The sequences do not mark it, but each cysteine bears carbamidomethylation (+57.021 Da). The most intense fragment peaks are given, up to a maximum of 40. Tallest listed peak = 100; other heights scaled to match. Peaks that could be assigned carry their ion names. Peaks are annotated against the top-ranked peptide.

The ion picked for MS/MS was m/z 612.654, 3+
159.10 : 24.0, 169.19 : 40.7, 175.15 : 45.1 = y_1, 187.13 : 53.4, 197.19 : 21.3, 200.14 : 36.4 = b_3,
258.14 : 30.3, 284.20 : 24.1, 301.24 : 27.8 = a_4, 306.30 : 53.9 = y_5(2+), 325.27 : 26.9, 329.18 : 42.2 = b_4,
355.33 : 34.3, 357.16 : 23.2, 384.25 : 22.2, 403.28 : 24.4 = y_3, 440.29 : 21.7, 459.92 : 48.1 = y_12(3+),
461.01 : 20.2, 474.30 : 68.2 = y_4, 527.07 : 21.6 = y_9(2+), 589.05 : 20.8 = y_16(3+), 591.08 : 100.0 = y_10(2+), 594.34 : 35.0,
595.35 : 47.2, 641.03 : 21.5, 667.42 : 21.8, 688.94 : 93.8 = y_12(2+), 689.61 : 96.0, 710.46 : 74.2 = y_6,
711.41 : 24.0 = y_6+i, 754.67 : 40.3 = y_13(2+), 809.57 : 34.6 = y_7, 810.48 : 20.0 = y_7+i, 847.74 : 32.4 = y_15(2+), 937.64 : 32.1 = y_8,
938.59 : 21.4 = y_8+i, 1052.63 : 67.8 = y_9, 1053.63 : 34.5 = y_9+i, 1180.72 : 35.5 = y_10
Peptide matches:
1. AAGEMPVKDQVVHAVER (prob. 99%)
Mods: none; Theoretical neutral mass: 1834.9360 Da; Share of listed intensity explained: 64%; Bonds covered: 14 of 16; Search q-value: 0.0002; Protein: Uncharacterized protein (Tb10.26.0630, Q389K6); Protein positions: 943-959; Species: Trypanosoma brucei

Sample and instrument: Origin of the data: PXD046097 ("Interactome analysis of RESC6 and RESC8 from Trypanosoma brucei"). Taxonomy: Trypanosoma brucei. Conditions of this sample: strain: procyclic form 29-13; material: mitochondrial extract; extract: streptavidin pulldown of biotinylated proteins; genotype: RESC8-TurboID, RESC14 RNAi. Protease: trypsin. These are HCD spectra acquired on Orbitrap Fusion Lumos. The fragment scans are low resolution (about ±0.5 m/z).